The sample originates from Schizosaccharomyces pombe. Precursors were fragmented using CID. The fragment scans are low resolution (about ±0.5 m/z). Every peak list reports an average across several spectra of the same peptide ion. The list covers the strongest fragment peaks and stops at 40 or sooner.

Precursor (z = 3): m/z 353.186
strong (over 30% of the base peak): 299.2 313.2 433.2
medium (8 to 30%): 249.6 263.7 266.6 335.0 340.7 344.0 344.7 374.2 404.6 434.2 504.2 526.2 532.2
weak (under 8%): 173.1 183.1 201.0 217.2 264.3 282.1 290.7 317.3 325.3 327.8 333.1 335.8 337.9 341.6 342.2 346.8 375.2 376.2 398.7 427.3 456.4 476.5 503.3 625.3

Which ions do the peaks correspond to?
263.7,b5²⁺
266.6,y5²⁺
313.2,b6²⁺
342.2,b3
398.7,b8²⁺
427.3,y8²⁺
433.2,y4
434.2,y4 isotope
456.4,b9²⁺
526.2,b5
532.2,y5
625.3,b6

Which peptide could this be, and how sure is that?
GFHALVGNDK (0.99)

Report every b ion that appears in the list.
b3, b5, b6, b8 and b9.

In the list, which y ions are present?
y4, y5 and y8.

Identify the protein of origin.
Putative lysine N-acyltransferase C17G9.06c (SPBC17G9.06c, Q9UUE3), residues 246 to 255.